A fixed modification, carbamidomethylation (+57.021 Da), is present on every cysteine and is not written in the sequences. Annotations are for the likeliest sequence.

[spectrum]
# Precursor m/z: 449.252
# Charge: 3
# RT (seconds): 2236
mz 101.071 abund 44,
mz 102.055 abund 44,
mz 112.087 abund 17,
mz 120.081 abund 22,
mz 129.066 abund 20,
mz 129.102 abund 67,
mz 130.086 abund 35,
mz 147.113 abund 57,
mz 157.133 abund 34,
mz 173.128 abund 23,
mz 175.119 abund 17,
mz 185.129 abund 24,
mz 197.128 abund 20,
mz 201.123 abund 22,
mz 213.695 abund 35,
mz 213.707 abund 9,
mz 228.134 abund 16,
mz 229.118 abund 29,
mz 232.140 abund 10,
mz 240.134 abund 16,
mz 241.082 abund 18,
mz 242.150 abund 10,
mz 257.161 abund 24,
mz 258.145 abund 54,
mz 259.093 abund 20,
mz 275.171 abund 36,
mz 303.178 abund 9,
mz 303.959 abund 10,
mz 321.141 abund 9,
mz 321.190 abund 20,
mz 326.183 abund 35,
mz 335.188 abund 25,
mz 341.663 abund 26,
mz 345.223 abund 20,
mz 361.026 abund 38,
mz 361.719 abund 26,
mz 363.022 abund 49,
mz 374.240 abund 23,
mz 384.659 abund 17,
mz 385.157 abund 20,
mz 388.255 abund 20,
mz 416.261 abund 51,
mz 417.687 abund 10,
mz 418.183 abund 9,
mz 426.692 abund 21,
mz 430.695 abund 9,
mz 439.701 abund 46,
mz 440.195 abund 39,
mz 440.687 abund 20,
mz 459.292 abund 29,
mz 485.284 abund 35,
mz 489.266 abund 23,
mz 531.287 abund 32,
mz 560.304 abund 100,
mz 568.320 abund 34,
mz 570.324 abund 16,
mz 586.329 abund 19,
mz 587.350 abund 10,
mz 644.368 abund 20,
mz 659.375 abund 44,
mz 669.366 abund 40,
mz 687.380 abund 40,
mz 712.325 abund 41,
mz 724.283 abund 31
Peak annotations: 101.07 = imm Q, 112.09 = imm R-17, 129.10 = y1-18, 130.09 = y1-17, 147.11 = y1, 257.16 = y2-18, 258.15 = y2-17, 275.17 = y2, 335.19 = b7-18^2+, 374.24 = y3, 485.28 = b5, 489.27 = y4, 560.30 = y5, 568.32 = b6-18, 586.33 = b6, 659.38 = y6, 669.37 = b7-18, 687.38 = b7
Sequence: RLSAGTTVADVQK - 99%
Modifications: none
Molecular formula: C56H100N18O20
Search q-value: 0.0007
Protein match: Pleckstrin homology-like domain family B member 2 (Phldb2, Q8K1N2)
Protein's organism: Mus musculus
Residues the ladder does not order: R1-G5

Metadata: Sample from Mus musculus. The sample: strain: mHippoE-2; material: hippocampal cell line lysate; extract: RNA pulldown, streptavidin-agarose, biotin elution. The protein sample was treated with trypsin for digestion. What were the spectra measured on? Q Exactive HF.